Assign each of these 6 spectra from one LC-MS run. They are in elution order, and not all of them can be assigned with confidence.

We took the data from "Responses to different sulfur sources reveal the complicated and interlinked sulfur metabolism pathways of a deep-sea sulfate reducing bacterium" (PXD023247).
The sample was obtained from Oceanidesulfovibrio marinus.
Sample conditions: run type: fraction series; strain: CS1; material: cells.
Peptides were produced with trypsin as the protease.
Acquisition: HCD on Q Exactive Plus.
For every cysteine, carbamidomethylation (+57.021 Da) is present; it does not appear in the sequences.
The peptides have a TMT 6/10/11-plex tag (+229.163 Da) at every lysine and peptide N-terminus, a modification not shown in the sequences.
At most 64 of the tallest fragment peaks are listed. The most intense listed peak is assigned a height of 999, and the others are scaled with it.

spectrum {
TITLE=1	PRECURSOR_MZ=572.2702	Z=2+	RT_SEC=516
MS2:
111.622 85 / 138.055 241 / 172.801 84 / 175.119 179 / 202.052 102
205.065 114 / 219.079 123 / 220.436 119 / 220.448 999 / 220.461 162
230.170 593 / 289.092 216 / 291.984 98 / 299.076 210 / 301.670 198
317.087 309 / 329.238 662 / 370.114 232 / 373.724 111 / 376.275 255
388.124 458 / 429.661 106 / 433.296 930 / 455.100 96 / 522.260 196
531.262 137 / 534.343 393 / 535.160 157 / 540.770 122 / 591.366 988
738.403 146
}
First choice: not identified

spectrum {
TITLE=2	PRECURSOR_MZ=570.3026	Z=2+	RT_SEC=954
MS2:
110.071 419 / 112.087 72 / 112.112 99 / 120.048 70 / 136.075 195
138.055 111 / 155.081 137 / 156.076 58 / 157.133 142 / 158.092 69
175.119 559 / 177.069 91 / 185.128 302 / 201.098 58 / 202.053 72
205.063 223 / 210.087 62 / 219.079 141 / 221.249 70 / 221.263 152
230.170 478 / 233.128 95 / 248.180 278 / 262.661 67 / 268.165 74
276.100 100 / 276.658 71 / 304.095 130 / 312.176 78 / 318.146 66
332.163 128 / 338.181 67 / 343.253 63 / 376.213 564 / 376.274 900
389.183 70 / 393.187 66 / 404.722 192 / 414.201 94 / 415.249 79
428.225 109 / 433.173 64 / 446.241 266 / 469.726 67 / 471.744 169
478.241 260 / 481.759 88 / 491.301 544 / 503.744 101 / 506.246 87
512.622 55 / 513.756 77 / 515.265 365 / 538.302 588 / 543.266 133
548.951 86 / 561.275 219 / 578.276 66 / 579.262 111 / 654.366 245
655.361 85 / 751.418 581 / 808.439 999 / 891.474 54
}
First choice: no peptide assigned

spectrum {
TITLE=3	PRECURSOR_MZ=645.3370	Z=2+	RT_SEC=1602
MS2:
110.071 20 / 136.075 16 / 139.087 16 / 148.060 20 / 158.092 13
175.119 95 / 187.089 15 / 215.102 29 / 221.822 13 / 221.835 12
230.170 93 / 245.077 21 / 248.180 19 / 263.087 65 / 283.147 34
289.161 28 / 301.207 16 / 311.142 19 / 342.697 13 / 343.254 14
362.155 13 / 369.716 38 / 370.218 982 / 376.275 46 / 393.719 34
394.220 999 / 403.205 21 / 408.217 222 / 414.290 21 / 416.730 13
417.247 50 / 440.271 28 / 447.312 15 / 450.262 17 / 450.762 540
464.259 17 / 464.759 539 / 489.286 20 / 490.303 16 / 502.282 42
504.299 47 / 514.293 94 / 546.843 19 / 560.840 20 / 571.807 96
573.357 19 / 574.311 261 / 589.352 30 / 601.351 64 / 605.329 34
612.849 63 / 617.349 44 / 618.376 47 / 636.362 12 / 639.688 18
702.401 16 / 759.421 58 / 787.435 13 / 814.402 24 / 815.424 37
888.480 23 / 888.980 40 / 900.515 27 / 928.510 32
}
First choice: unknown

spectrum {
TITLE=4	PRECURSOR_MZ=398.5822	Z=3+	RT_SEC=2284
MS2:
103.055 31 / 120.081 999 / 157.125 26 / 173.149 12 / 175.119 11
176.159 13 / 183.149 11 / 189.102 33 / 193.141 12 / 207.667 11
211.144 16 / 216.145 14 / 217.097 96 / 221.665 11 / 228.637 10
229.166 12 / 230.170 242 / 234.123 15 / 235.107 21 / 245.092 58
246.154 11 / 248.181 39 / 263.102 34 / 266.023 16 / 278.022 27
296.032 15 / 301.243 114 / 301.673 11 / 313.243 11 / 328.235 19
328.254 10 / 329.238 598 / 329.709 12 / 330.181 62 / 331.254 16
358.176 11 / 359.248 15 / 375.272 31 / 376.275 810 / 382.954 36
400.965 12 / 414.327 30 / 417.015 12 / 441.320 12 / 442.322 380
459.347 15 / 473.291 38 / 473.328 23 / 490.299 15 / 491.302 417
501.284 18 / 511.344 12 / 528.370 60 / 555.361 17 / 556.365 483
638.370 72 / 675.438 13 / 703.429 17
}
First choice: unknown

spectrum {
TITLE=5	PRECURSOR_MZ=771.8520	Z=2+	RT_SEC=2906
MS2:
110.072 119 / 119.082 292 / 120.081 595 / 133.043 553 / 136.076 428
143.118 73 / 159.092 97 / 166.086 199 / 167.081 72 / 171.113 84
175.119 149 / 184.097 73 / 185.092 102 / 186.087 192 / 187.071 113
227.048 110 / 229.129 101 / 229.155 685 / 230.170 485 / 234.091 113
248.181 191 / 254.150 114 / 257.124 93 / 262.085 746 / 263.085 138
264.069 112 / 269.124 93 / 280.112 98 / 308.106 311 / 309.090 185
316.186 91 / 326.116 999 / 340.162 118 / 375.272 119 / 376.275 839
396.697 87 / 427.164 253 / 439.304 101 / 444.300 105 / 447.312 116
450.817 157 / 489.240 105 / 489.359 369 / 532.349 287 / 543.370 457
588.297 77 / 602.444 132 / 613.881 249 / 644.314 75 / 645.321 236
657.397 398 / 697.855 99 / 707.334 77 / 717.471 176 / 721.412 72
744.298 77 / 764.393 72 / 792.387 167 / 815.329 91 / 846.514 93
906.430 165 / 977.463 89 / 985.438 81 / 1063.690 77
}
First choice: not identified

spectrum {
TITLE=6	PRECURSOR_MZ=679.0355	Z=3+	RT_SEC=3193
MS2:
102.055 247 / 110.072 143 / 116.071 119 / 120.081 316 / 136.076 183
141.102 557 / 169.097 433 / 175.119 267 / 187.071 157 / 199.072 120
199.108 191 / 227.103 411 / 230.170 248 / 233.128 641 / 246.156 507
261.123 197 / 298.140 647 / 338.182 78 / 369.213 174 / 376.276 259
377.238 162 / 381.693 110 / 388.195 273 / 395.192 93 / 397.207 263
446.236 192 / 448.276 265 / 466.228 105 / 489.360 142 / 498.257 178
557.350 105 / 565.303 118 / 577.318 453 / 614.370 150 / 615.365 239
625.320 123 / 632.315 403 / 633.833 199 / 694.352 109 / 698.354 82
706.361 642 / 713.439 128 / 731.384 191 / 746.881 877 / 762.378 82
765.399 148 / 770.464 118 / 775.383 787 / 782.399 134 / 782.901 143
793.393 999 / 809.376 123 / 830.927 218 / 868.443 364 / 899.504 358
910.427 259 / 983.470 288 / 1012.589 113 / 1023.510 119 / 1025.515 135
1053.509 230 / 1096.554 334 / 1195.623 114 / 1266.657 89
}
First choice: unknown
Part of the spectrum fits: FAEESPYPAPEAVLDHVWAEAR [z=4] - y1 175.119, y2 246.156, y4 446.236, b2 448.276, b3 577.318, y5 632.315, b4 706.361, y6 731.384, b5 793.393, y7 868.443, y8 983.470, b7 1053.509, y9 1096.554, y10 1195.623, y11 1266.657